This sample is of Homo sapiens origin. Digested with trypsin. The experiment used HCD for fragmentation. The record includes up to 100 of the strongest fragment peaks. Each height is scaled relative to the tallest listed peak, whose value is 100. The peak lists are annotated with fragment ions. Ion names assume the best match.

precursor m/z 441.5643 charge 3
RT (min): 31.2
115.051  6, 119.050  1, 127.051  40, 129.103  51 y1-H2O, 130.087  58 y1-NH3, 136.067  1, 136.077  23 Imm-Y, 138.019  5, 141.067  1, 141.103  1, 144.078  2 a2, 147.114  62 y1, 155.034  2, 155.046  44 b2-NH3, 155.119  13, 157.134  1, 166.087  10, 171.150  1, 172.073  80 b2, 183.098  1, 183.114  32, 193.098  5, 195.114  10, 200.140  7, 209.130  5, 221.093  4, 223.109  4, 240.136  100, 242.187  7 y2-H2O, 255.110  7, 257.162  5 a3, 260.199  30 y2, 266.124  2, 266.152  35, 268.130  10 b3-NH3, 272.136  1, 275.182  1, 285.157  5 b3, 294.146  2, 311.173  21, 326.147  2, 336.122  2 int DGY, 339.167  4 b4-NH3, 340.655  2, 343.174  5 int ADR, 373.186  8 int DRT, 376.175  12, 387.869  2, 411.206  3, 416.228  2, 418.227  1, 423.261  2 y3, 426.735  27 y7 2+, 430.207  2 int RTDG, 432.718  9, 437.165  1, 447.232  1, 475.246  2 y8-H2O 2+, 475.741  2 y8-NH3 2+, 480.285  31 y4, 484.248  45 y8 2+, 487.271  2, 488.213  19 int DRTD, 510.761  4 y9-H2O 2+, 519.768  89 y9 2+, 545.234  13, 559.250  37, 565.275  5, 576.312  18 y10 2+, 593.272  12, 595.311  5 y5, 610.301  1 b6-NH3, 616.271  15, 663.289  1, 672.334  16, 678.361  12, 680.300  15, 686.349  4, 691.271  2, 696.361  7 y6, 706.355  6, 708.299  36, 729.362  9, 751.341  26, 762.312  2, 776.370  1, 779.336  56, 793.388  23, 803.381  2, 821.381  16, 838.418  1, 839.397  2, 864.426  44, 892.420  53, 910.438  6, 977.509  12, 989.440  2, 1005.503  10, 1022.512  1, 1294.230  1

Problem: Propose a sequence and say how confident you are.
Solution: {"GNIADRTDGYLK": 0.99}

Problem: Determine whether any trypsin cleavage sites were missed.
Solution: Cleavage was missed after R6, for a total of 1.